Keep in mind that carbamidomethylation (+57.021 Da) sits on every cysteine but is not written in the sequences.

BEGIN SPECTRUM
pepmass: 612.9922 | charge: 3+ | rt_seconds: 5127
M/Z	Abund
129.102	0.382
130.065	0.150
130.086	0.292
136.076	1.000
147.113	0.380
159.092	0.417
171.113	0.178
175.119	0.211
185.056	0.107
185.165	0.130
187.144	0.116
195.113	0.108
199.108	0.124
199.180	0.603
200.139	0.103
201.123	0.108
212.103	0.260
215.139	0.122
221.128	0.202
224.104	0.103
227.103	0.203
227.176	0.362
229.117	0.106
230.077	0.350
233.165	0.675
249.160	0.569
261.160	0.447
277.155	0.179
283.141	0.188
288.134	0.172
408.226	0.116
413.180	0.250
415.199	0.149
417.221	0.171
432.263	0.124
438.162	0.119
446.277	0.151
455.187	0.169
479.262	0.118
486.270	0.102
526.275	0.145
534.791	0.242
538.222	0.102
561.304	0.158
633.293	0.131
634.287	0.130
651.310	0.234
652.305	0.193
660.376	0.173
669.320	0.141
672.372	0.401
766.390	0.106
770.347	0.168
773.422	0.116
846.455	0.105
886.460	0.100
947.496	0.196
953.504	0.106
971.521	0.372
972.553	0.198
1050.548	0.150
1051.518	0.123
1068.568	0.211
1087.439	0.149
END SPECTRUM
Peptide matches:
  ERQTHFLRPRPEDR: 50%
Precursor neutral mass: 1835.955 Da
Ions assigned: 175.119 = y1 | 526.275 = b8-NH3²⁺ | 534.791 = b8²⁺ | 652.305 = b5 | 1050.548 = b8-H2O | 1068.568 = b8

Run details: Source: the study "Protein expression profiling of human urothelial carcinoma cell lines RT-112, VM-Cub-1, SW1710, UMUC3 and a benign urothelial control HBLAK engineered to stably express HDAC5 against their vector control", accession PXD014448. Species: Homo sapiens. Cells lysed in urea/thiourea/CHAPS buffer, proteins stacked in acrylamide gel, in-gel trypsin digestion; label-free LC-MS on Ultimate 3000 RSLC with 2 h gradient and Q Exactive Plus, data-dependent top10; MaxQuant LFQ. Digestion enzyme: trypsin. Precursors were fragmented using HCD.